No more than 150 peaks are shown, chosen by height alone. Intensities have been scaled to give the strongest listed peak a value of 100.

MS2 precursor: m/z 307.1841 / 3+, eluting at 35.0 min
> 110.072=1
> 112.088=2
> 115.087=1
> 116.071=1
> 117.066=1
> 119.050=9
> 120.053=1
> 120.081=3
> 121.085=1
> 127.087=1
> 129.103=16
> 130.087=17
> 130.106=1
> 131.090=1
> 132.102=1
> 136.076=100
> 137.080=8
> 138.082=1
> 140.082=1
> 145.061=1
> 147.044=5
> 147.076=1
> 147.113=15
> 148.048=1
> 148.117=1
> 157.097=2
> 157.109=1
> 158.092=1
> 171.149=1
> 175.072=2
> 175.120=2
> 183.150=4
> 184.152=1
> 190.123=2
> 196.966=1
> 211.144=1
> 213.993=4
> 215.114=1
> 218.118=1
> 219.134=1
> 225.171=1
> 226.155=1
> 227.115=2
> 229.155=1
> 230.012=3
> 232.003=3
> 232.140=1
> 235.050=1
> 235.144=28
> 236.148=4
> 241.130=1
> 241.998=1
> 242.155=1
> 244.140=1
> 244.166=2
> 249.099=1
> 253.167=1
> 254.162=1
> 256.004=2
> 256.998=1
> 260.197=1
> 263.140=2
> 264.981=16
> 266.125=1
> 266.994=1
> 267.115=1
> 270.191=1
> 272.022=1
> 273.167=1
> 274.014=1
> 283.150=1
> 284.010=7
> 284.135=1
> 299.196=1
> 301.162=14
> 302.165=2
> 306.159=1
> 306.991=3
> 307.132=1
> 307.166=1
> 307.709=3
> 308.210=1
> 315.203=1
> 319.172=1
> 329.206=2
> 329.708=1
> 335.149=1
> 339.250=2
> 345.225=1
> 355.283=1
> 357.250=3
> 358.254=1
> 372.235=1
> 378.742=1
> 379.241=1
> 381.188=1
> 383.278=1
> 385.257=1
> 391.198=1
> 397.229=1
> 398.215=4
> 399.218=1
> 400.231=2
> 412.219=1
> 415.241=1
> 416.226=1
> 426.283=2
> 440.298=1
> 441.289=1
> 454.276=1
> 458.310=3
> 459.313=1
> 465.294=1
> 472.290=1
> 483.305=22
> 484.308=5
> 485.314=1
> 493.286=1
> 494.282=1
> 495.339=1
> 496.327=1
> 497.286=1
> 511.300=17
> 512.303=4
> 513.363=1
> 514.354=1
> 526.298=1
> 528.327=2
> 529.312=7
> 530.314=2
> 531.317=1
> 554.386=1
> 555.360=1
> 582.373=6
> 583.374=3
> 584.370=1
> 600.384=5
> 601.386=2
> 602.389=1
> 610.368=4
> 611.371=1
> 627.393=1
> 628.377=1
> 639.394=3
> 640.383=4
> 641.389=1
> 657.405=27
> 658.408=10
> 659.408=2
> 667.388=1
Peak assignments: 147.113 [y1 +K]; 260.197 [y2 +I]; 357.250 [y3 +P]; 600.384 [y5 +SR]; 657.405 [y6 +G]; 329.206 [y6^2+]; 378.742 [y7^2+ +V]; 263.140 [b2 +YV]; 129.103 [y1-18]; 130.087 [y1-17]; 495.339 [y4-18]; 496.327 [y4-17]; 582.373 [y5-18]; 639.394 [y6-18]; 640.383 [y6-17]; 235.144 [a2]; 117.066 [internal-GS-28]; 145.061 [internal-GS]; 157.097 [internal-VG]; 183.150 [internal-PI-28]; 211.144 [internal-PI]; 244.140 [internal-SR]; 254.162 [internal-RP]; 283.150 [internal-GSR-18]; 301.162 [internal-GSR]; 398.215 [internal-GSRP]; 400.231 [internal-VGSR]; 454.276 [internal-SRPI]; 112.088 [imm(R-17)]; 136.076 [imm(Y)]; 130.106 [y1-18 isotope]; 131.090 [y1-17 isotope]; 137.080 [imm(Y) isotope]; 138.082 [imm(Y) 2nd isotope]; 148.117 [y1 isotope]; 184.152 [internal-PI-28 isotope]; 236.148 [a2 isotope]; 302.165 [internal-GSR isotope]; 329.708 [y6^2+ isotope]; 358.254 [y3 isotope]; 379.241 [y7^2+ isotope]; 399.218 [internal-GSRP isotope]; 583.374 [y5-18 isotope]; 601.386 [y5 isotope]; 602.389 [y5 2nd isotope]; 641.389 [y6-17 isotope]; 658.408 [y6 isotope]; 659.408 [y6 2nd isotope]
Peptide matches:
1. YVGSRPIK (99%)
Intensity explained: 62%
Protein match: RNA-binding protein 42 (RBM42, Q9BTD8)
Protein positions: 446-453
Taxon: Homo sapiens

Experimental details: Sample organism: Homo sapiens. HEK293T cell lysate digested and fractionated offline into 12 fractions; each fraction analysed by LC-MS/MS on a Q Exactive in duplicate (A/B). Sample conditions: strain: HEK293T; material: cells; method: Q Exactive, data-dependent MS/MS. The protease here was trypsin. Peptides were fragmented with HCD.